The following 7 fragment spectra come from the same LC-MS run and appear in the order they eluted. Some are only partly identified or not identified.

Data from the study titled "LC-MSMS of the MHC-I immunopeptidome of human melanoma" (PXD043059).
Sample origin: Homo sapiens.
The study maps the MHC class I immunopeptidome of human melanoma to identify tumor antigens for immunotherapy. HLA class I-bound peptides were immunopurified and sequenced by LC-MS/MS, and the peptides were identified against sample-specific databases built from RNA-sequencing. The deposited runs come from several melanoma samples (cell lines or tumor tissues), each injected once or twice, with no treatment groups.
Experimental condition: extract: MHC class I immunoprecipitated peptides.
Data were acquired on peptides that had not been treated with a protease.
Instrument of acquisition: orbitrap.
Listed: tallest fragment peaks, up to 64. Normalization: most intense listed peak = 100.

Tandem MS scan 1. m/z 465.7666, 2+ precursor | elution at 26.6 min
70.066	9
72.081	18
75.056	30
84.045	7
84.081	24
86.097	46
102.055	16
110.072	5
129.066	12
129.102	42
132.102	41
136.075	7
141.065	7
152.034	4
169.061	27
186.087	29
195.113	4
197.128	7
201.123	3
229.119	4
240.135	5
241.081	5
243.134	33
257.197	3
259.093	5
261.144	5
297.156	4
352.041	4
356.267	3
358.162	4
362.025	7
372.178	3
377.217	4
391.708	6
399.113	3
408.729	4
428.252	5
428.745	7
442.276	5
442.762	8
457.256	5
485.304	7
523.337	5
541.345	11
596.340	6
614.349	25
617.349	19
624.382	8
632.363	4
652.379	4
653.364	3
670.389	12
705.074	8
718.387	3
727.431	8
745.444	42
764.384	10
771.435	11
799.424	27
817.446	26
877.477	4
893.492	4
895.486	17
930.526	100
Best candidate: GQKKVEEL
Est. probability: 95%
Backbone bonds with an ion: 6 of 7; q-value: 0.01; Neutral mass: 929.519 Da
Assigned peaks:
* 132.102 = y1
* 261.144 = y2
* 617.349 = y5
* 745.444 = y6
* 186.087 = b2
* 442.276 = b4
* 541.345 = b5
* 670.389 = b6
* 799.424 = b7
* 243.134 = y2-H2O
* 372.178 = y3-H2O
* 727.431 = y6-H2O
* 428.252 = y7-H2O++
* 428.745 = y7-NH3++
* 169.061 = b2-NH3
* 297.156 = b3-NH3
* 523.337 = b5-H2O
* 652.379 = b6-H2O
* 653.364 = b6-NH3
* 391.708 = b7-NH3++
* 771.435 = a7
* 457.256 = precursor-NH3++
* 930.526 = precursor
* 201.123 = internal-VE-CO
* 229.119 = internal-VE
* 241.081 = internal-EE-H2O
* 257.197 = internal-KK
* 259.093 = internal-EE
* 356.267 = internal-KKV
* 358.162 = internal-VEE
* 485.304 = internal-KKVE
* 72.081 = imm. V
* 84.045 = imm. E-H2O
* 84.081 = imm. K-NH3
* 86.097 = imm. L/I
* 102.055 = imm. E

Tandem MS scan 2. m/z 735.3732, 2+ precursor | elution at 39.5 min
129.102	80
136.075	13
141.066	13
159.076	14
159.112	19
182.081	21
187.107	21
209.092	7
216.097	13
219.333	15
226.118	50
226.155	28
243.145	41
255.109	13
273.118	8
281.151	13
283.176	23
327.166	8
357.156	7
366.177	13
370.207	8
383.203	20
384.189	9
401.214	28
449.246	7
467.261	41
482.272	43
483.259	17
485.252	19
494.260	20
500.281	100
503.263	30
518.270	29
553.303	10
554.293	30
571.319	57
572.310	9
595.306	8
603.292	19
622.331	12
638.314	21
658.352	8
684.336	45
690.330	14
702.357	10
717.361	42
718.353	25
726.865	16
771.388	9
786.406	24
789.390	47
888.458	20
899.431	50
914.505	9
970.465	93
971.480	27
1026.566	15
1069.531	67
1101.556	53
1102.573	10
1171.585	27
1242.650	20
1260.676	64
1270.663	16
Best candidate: GTNKVASQKGMSVY
Est. probability: 99%
Backbone bonds with an ion: 11 of 13; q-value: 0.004; Neutral mass: 1468.732 Da
Assigned peaks:
* 182.081 = y1
* 281.151 = y2
* 684.336 = y6
* 899.431 = y8
* 970.465 = y9
* 1069.531 = y10
* 159.076 = b2
* 273.118 = b3
* 401.214 = b4
* 500.281 = b5
* 571.319 = b6
* 658.352 = b7
* 786.406 = b8
* 914.505 = b9
* 1102.573 = b11
* 595.306 = b12++
* 141.066 = b2-H2O
* 255.109 = b3-H2O
* 383.203 = b4-H2O
* 384.189 = b4-NH3
* 482.272 = b5-H2O
* 483.259 = b5-NH3
* 553.303 = b6-H2O
* 554.293 = b6-NH3
* 449.246 = b9-NH3++
* 1171.585 = b12-H2O
* 1270.663 = b13-H2O
* 726.865 = precursor-NH3++
* 159.112 = internal-SV-CO
* 187.107 = internal-SV
* 216.097 = internal-TN
* 243.145 = internal-NK
* 136.075 = imm. Y

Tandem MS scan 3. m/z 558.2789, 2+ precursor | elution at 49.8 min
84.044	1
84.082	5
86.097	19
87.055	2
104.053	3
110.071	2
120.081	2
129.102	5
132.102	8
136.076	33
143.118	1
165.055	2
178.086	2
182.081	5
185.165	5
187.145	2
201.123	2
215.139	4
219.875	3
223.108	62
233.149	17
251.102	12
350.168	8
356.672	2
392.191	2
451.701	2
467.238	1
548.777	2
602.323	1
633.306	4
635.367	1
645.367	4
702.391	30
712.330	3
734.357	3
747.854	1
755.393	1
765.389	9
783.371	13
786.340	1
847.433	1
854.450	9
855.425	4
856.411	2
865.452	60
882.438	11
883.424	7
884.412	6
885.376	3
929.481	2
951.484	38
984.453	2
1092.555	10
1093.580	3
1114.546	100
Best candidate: SYYGNRAATL
Est. probability: 90%
Backbone bonds with an ion: 5 of 9; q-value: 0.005; Neutral mass: 1114.543 Da
Assigned peaks:
* 132.102 = y1
* 233.149 = y2
* 645.367 = y6
* 702.391 = y7
* 865.452 = y8
* 251.102 = b2
* 984.453 = b9
* 215.139 = y2-H2O
* 847.433 = y8-H2O
* 223.108 = a2
* 86.097 = imm. L/I
* 87.055 = imm. N
* 136.076 = imm. Y

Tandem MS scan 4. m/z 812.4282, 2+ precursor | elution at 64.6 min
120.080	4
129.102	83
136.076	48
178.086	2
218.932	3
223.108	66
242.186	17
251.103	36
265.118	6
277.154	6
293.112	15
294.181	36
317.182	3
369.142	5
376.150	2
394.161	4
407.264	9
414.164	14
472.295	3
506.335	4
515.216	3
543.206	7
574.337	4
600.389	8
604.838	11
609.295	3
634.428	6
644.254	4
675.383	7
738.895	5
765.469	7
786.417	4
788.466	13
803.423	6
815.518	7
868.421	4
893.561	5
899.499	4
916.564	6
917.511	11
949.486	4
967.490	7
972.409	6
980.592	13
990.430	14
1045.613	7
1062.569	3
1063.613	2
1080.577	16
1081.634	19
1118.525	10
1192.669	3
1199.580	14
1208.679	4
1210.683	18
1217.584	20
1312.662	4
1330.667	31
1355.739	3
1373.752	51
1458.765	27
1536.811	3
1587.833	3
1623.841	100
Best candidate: SYYETSKMKVLKF
Est. probability: 99%
Backbone bonds with an ion: 12 of 12; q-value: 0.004; Neutral mass: 1622.842 Da
Assigned peaks:
* 294.181 = y2
* 407.264 = y3
* 506.335 = y4
* 634.428 = y5
* 765.469 = y6
* 893.561 = y7
* 980.592 = y8
* 1081.634 = y9
* 1210.683 = y10
* 1373.752 = y11
* 1536.811 = y12
* 251.103 = b2
* 414.164 = b3
* 543.206 = b4
* 644.254 = b5
* 990.430 = b8
* 1118.525 = b9
* 1217.584 = b10
* 609.295 = b10++
* 1330.667 = b11
* 1458.765 = b12
* 277.154 = y2-NH3
* 1192.669 = y10-H2O
* 1355.739 = y11-H2O
* 972.409 = b8-H2O
* 1199.580 = b10-H2O
* 1312.662 = b11-H2O
* 223.108 = a2
* 515.216 = a4
* 803.423 = precursor-H2O++
* 1623.841 = precursor
* 242.186 = internal-LK
* 265.118 = internal-YE-CO
* 293.112 = internal-YE
* 317.182 = internal-TSK
* 376.150 = internal-YET-H2O
* 394.161 = internal-YET
* 472.295 = internal-MKVL
* 120.080 = imm. F
* 136.076 = imm. Y

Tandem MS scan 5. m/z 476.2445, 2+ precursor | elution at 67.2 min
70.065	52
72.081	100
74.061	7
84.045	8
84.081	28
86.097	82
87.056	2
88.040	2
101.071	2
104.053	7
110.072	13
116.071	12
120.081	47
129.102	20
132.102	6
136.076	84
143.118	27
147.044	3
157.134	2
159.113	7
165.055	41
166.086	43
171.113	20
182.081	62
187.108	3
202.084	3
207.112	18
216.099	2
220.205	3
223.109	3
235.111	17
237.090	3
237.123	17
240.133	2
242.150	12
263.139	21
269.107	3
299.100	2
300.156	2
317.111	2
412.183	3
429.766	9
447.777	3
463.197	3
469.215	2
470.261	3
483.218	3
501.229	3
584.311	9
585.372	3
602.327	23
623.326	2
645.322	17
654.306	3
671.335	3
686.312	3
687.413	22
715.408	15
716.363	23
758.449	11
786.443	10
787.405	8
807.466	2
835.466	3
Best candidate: AVALDNSVY
Est. probability: 95%
Backbone bonds with an ion: 5 of 8; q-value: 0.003; Neutral mass: 950.474 Da
Assigned peaks:
* 182.081 = y1
* 171.113 = b2
* 242.150 = b3
* 470.261 = b5
* 671.335 = b7
* 263.139 = y2-H2O
* 654.306 = b7-NH3
* 143.118 = a2
* 159.113 = internal-SV-CO
* 187.108 = internal-SV
* 202.084 = internal-NS
* 299.100 = internal-DNS-H2O
* 300.156 = internal-ALD
* 317.111 = internal-DNS
* 72.081 = imm. V
* 86.097 = imm. L/I
* 87.056 = imm. N
* 88.040 = imm. D
* 136.076 = imm. Y

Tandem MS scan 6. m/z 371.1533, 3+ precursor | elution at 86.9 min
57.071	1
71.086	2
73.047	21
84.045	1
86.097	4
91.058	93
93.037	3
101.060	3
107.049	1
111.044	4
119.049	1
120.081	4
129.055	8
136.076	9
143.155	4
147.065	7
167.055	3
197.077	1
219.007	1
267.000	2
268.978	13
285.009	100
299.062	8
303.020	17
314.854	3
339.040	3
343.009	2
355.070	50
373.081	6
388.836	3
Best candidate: no peptide assigned
Neutral mass: 1110.438 Da

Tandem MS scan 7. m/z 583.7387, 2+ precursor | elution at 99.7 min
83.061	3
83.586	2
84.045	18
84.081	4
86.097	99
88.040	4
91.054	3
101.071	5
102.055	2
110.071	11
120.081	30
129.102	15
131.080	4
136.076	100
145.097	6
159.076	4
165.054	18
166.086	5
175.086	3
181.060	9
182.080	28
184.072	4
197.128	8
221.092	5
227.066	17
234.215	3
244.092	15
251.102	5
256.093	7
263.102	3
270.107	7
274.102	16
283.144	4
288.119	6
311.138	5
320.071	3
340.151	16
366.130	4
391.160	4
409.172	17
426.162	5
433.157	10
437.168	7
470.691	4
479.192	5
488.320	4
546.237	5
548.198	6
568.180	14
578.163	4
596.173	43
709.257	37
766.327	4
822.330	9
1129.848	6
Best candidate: unassigned
Neutral mass: 1165.463 Da